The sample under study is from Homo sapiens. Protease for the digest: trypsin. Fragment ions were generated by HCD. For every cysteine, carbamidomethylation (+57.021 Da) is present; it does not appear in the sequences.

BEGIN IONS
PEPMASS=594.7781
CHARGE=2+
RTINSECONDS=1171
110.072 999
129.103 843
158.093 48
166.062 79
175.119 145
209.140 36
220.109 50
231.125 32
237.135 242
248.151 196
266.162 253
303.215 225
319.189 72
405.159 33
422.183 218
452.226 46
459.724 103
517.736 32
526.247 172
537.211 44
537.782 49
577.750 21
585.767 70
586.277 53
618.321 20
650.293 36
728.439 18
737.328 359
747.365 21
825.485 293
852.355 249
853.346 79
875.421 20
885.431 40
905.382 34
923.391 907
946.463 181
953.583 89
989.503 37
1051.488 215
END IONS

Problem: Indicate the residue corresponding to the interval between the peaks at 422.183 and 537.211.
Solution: The gap comes to 115.028. The residue that fits is aspartate (D), residue mass 115.027.

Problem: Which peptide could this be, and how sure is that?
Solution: HKADSLDCSR (confidence 99%)

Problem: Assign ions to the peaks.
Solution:
imm H 110.072
y1-NH3 158.093
y1 175.119
b2-H2O 248.151
b2 266.162
b3-H2O 319.189
y3-NH3 405.159
y3 422.183
b4 452.226
y9-NH3++ 517.736
y9++ 526.247
y4 537.211
parent-H2O++ 585.767
y5 650.293
y6 737.328
y7 852.355
y8-H2O 905.382
y8 923.391
y9 1051.488

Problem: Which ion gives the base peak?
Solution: That peak, m/z 110.072, is imm H: the immonium ion of histidine.